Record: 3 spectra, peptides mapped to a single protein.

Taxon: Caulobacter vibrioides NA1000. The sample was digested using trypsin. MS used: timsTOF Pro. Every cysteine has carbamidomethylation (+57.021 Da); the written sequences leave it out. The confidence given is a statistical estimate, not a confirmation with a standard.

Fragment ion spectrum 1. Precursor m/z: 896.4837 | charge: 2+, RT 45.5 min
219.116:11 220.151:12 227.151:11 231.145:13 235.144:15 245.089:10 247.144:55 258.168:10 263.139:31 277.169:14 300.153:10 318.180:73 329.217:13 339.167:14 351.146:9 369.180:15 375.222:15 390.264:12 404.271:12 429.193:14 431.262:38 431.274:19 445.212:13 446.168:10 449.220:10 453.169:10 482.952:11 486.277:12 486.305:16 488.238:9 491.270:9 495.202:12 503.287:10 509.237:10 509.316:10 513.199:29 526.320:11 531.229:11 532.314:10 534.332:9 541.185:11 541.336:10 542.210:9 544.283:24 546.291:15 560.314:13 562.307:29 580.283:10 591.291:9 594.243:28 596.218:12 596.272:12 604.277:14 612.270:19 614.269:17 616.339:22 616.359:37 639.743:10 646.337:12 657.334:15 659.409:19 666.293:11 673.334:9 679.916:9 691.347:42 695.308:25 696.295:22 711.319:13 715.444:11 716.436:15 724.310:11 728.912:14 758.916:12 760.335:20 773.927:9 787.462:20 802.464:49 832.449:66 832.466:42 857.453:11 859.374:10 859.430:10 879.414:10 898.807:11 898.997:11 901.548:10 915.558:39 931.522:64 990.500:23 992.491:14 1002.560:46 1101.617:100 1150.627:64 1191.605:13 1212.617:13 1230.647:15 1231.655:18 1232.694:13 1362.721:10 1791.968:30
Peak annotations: 247.144 is b2+ | 300.153 is int GEI | 318.180 is b3+ | 375.222 is y3+ | 431.262 is b4+ | 445.212 is int ALME | 503.287 is y4+ | 562.307 is b5+ | 616.359 is y5+ | 673.334 is b6-H2O+ | 691.347 is b6+ | 715.444 is y6+ | 802.464 is y7+ | 915.558 is y8+ | 990.500 is b9+ | 1101.617 is y10+ | 1230.647 is y11+ | 1231.655 is y11+ M+1
Best match: VFALMEGEISVLQVEK
Assignment confidence: confident

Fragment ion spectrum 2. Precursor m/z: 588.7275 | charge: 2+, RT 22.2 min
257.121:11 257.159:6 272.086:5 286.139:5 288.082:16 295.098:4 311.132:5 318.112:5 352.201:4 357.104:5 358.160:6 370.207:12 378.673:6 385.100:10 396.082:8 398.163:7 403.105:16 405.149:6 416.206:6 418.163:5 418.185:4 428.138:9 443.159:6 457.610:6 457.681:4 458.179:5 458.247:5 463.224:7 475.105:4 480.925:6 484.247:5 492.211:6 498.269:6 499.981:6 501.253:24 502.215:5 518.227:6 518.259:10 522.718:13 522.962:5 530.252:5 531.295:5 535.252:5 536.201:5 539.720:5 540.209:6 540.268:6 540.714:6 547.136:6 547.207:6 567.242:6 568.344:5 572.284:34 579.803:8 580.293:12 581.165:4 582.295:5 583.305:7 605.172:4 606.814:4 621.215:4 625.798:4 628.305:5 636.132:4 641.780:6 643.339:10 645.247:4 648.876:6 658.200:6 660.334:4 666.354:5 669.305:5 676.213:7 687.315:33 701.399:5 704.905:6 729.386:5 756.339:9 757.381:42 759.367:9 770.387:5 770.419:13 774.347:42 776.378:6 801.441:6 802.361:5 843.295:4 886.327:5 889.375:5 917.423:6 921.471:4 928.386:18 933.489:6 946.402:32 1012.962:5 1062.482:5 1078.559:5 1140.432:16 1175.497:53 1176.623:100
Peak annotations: 257.121 is y2+ | 288.082 is b3+ | 318.112 is int DAM | 352.201 is y3-H2O+ | 370.207 is y3+ | 378.673 is y7-H2O++ | 385.100 is b4-H2O+ | 403.105 is b4+ | 501.253 is y4+ | 572.284 is y5+ | 605.172 is b6+ | 658.200 is b7-H2O+ | 669.305 is y6-H2O+ | 676.213 is b7+ | 687.315 is y6+ | 756.339 is y7-H2O+ | 774.347 is y7+ | 889.375 is y8+ | 928.386 is y9-H2O+ | 946.402 is y9+
Best match: DDGDSDAMLTH
Assignment confidence: confident

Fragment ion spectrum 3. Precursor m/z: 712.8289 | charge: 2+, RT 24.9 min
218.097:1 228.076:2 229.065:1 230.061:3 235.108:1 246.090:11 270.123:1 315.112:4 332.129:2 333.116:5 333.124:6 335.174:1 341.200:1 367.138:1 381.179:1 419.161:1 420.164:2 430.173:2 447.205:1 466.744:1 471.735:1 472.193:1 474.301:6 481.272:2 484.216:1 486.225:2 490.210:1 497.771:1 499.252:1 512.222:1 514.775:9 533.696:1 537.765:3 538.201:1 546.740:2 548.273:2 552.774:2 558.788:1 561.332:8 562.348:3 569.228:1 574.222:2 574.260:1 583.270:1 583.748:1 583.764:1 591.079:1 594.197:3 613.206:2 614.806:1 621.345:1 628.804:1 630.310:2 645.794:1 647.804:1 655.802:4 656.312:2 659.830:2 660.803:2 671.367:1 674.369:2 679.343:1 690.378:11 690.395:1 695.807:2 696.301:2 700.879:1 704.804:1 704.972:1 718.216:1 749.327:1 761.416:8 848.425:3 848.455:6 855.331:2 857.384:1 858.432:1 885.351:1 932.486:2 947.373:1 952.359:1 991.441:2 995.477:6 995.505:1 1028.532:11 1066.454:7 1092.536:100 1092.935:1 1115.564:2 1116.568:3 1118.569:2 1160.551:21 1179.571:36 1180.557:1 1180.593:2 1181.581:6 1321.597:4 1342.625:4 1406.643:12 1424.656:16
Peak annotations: 218.097 is a2+ | 228.076 is b2-H2O+ | 229.065 is b2-NH3+ | 246.090 is b2+ | 315.112 is b3-H2O+ | 332.129 is int SPM[Oxidation] | 333.124 is b3+ | 419.161 is int SPM[Oxidation]S | 430.173 is b4+ | 474.301 is y4+ | 537.765 is y10-H2O++ | 561.332 is y5+ | 655.802 is y12++ | 690.378 is y6+ | 761.416 is y7+ | 848.455 is y8+ | 995.477 is y9+ | 1028.532 is y10-CH4SO+ | 1092.536 is y10+ | 1115.564 is y11-CH4SO+ | 1116.568 is y11-CH4SO+ M+1 | 1179.571 is y11+ | 1424.656 is parent+
Best match: NMSPM[Oxidation]SAESTVVR
Assignment confidence: confident

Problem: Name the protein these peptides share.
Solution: Lon protease (lon, B8GX12).

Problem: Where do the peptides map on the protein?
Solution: VFALMEGEISVLQVEK (192-207), NMSPMSAESTVVR (276-288), DDGDSDAMLTH (789-799).

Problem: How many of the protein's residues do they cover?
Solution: They cover 5% of the protein, 40 of its 799 residues.